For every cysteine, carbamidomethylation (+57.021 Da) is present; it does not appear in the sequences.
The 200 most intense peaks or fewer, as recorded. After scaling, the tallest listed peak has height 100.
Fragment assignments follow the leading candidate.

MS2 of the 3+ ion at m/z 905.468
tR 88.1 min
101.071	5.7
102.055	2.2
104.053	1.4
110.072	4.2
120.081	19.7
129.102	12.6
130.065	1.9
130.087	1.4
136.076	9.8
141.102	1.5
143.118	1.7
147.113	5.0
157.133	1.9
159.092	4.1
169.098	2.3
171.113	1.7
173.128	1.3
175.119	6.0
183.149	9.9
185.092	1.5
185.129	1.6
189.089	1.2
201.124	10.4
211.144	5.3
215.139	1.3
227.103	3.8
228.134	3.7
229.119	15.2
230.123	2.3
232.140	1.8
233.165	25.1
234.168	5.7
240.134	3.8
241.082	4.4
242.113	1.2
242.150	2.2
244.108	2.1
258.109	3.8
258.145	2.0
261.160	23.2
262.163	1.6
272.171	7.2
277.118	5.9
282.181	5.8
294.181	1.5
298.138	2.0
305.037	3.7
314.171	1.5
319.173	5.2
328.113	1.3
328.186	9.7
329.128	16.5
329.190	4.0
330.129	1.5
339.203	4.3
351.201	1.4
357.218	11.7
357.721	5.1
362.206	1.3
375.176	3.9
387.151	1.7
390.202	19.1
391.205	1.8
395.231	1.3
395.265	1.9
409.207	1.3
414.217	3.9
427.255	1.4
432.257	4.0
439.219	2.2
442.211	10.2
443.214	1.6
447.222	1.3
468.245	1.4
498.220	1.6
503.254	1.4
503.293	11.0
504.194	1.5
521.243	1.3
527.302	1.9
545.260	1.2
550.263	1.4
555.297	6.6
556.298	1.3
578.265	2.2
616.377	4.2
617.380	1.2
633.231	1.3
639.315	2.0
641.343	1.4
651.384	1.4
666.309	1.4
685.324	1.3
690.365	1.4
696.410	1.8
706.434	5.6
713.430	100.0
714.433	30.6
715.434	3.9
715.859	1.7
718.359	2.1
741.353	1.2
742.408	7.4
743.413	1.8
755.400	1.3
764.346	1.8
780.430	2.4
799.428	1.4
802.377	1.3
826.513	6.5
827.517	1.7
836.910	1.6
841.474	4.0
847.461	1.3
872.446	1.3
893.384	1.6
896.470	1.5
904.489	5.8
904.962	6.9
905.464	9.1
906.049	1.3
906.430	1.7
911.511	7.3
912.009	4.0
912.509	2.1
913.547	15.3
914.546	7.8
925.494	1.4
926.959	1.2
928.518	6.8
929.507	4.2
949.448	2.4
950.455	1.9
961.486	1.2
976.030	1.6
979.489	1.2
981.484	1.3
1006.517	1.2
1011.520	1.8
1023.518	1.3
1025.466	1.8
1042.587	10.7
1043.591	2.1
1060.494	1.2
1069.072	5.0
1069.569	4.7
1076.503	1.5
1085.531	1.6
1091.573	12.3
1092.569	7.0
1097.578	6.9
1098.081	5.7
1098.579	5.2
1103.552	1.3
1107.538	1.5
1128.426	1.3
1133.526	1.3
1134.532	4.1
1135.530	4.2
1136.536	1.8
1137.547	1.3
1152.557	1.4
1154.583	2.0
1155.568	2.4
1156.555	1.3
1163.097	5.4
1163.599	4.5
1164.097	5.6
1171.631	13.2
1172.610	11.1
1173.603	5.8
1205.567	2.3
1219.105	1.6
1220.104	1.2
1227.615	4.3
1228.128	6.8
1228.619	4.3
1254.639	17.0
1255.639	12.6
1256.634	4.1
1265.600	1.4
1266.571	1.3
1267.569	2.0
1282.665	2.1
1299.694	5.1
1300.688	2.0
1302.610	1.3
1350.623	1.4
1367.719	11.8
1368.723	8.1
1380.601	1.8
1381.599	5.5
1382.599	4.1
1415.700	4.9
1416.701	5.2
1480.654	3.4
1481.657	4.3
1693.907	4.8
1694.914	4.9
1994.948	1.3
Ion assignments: 713.430 -> y7, 714.433 -> y7 M+1, 233.165 -> a2, 261.160 -> b2, 120.081 -> Imm-F, 390.202 -> b3, 913.547 -> y9, 1171.631 -> y11, 357.218 -> y7++, 503.293 -> y5, 1042.587 -> y10, 201.124 -> internal SI, 183.149 -> internal PI-CO, 905.464 -> precursor+++, 914.546 -> y9 M+1, 911.511 -> y17++, 1097.578 -> y20++, 826.513 -> y8, 175.119 -> y1, 277.118 -> internal FE, 282.181 -> internal PIA, 101.071 -> Imm-Q, 1098.081 -> y20++ M+1, 234.168 -> a2 M+1, 1164.097 -> y21++ M+2, 1163.097 -> y21++, 211.144 -> internal PI, 319.173 -> y3, 1098.579 -> y20++ M+2, 1416.701 -> b12 M+1, 357.721 -> y7++ M+1, 1299.694 -> y12, 1069.072 -> y19++, 1694.914 -> y16 M+1, 1415.700 -> b12, 1693.907 -> y16, 1069.569 -> y19++ M+1, 1163.599 -> y21++ M+1, 339.203 -> internal PIQ, 1227.615 -> y22++, 616.377 -> y6, 159.092 -> Imm-W, 432.257 -> y4, 912.009 -> y17++ M+1, 715.434 -> y7 M+2, 258.109 -> internal QE, 240.134 -> internal EK-H2O, 1205.567 -> b10, 578.265 -> b5, 102.055 -> Imm-E, 242.150 -> internal IQ, 1282.665 -> y12-NH3, 912.509 -> y17++ M+2, 1043.591 -> y10 M+1, 244.108 -> internal GW, 1300.688 -> y12 M+1, 258.145 -> internal EK, 395.265 -> internal IPIA, 157.133 -> internal IA-CO, 232.140 -> y2, 764.346 -> b6, 391.205 -> b3 M+1, 696.410 -> y7-NH3, 387.151 -> internal QEE, 827.517 -> y8 M+1, 836.910 -> b14++, 1219.105 -> y22-NH3++, 893.384 -> b7, 262.163 -> b2 M+1, 185.129 -> internal IA, 976.030 -> y18++, 504.194 -> internal EMGW, 185.092 -> internal PS, 468.245 -> internal PIQE, 104.053 -> Imm-M, 641.343 -> y12-H2O++, 847.461 -> y16++, 395.231 -> internal PSPI, 173.128 -> internal SI-CO, 521.243 -> b4, 362.206 -> a3, 1302.610 -> b11, 617.380 -> y6 M+1
Likeliest peptide: IFEMGWEKPSPIQEESIPIALSGR
Confidence: very strong, 99%
Mods: none; Intensity explained: 57%; From protein: Probable ATP-dependent RNA helicase DDX6 (DDX6, P26196); Observed mass: 2713.382 Da; Stretches of unproven order: I1-F2, P9-S10

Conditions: Derived from Homo sapiens. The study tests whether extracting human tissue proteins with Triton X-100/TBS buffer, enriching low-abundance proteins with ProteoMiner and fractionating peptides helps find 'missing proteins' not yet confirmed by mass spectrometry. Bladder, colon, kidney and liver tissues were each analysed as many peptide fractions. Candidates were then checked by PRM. Sample conditions: material: kidney tissue; method: LC-MS/MS, Q Exactive HF. Fragment ions were generated by HCD.